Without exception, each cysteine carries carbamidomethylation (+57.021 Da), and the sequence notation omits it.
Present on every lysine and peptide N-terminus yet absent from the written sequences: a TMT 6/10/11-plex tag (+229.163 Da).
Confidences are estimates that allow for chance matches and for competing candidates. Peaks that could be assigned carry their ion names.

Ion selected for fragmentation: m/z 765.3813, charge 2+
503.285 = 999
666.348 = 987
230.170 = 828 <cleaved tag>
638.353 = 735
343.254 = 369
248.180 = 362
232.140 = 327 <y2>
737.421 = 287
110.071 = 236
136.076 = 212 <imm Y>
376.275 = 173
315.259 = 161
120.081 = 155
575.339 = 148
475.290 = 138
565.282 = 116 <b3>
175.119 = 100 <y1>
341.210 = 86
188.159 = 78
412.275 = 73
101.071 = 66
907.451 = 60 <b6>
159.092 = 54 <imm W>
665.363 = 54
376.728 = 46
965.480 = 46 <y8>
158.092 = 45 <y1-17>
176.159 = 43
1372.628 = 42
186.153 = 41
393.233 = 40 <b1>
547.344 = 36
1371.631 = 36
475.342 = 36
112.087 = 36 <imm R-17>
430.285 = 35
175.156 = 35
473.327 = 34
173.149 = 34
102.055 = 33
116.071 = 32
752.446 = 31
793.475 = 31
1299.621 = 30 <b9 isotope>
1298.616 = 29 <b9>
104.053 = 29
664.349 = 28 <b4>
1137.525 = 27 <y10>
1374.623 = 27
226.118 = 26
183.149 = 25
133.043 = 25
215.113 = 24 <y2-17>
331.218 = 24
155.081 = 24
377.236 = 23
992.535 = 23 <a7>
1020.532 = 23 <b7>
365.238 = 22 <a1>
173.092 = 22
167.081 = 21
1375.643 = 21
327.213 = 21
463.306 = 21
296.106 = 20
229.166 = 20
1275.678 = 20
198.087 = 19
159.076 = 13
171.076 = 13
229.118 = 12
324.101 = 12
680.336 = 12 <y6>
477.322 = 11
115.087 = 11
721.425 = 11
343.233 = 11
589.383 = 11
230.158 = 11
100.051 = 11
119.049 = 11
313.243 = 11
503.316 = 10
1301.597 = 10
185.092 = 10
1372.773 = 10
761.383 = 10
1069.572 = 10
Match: YGDVWGLYDGR
Confidence: fairly high, 90%
Elemental formula: C68[13C]4H101N16[15N]O20; Calculated mass: 1528.7513 Da; Error: -2.1 ppm; Intensity explained: 25%; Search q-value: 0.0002; Source protein: unspecific monooxygenase (LOC102077052, I3KUZ9); Position in protein: 99-109; Species: Oreochromis niloticus; Residues whose order the peaks leave open: G2-D3, Y8-D9

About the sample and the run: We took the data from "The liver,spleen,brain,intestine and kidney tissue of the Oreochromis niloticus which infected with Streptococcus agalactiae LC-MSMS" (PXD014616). The sample analysed here came from Oreochromis niloticus niloticus. Conditions of this sample: fraction: 10. Proteolytic enzyme: trypsin. The peptide ions were fragmented by HCD; the mass spectrometer was Q Exactive.